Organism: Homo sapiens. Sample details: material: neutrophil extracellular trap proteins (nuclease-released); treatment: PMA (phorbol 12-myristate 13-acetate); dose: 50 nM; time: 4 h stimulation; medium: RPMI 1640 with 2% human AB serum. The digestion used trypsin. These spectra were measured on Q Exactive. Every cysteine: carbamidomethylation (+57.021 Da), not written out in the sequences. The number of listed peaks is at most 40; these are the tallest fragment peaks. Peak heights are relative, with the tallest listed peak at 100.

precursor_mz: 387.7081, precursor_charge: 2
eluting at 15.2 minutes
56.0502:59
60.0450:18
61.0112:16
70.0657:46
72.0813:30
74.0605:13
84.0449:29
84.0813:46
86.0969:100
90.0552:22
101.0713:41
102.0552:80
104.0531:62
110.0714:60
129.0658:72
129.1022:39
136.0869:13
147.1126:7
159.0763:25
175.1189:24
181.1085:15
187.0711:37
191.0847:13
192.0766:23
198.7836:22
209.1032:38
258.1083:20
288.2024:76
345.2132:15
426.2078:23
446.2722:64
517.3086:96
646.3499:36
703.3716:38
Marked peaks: y1 +R 175.1189 | y2 +L 288.2024 | y4 +QT 517.3086 | y5 +E 646.3499 | b2 +GA 129.0658 | b3 +E 258.1083 | a2 101.0713 | imm. T 74.0605 | imm. E-H2O 84.0449 | imm. L/I 86.0969 | imm. E 102.0552
Candidate: GAEQTLR (tentative)
Observed mass: 773.402 Da